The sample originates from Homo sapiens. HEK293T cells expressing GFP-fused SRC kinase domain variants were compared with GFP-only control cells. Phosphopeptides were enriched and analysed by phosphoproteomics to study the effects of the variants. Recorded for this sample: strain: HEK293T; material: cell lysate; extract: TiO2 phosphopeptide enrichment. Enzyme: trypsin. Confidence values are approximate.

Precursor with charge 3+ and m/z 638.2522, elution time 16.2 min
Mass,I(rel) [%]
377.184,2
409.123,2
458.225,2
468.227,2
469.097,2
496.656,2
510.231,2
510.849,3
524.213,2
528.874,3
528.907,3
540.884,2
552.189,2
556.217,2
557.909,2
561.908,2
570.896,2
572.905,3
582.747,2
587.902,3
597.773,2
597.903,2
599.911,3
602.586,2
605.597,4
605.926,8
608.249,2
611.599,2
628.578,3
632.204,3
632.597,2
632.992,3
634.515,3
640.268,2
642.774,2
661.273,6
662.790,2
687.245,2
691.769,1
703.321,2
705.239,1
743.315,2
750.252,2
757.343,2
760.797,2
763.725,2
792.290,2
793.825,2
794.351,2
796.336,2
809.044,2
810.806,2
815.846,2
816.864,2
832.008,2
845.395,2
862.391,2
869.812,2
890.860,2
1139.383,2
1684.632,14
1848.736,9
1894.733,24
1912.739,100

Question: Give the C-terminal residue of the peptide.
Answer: R, that is, arginine.

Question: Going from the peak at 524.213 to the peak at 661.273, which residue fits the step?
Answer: A difference of 137.060 is observed; it matches histidine (H), residue mass 137.059.

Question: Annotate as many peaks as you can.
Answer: 377.18 (y3) | 524.21 (y4) | 661.27 (y5) | 582.75 (y10^2+) | 640.27 (y11^2+) | 792.29 (y13^2+) | 1684.63 (y14) | 599.91 (y15^3+) | 1139.38 (b10) | 869.81 (b15^2+) | 757.34 (y6-NH3) | 743.32 (y13-H3PO4^2+) | 793.83 (y14-H3PO4^2+) | 890.86 (y15-NH3^2+) | 605.60 (precursor-H3PO4^3+) | 1912.74 (precursor)

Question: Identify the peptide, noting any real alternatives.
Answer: DLTHS[Phospho]DSESSLHM[Oxidation]SDR - 0.90